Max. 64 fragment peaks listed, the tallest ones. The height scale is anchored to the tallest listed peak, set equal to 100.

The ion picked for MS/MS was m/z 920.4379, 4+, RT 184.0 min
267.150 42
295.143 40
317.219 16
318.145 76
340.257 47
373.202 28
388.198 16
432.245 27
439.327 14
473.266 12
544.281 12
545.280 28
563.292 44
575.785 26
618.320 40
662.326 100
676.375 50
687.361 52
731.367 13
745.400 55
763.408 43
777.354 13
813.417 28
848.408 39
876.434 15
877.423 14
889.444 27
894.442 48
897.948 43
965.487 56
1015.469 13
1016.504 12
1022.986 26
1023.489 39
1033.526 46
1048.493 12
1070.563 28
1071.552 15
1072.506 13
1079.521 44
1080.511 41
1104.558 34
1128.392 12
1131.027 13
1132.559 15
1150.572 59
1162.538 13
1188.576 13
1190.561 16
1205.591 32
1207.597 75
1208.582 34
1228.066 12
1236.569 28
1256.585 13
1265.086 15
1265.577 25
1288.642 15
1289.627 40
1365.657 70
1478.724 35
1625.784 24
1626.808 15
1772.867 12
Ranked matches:
1. HTGPGILSMANAGPNTNGSQFFIC[Carbamidomethyl]TAK[Carboxymethyl]TEWLDGK - 0.35
2. something else - 0.65
Observed mass: 3677.722 Da
Fragment assignments: y4 432.25 | y5 618.32 | y7 848.41 | y13 1626.81 | y17^2 1023.49 | y18^2 1080.51 | y19^2 1131.03 | y21^2 1236.57 | y22^2 1265.09 | b6 563.29 | b7 676.38 | b8 763.41 | b9 894.44 | b10 965.49 | b11 1079.52 | b12 1150.57 | b12^2 575.79 | b13 1207.60 | y8-18 1016.50 | y9-18^2 544.28 | y10-18 1188.58 | y12-18^2 731.37 | y22-17^2 1256.59 | b6-18 545.28 | b8-18 745.40 | b8-18^2 373.20 | b9-18 876.43 | b12-18 1132.56 | b13-17 1190.56 | b24-18^2 1228.07 | int FF-28 267.15 | int FF 295.14 | y22^2 M+1 1265.58

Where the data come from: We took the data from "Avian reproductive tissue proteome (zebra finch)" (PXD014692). This one is from Taeniopygia guttata. Sample details: run type: fraction series; extract: RIPA buffer protein extract, SDS-PAGE in-gel tryptic digest. The digestion used trypsin. MS2 spectra: HCD, acquired on Q Exactive.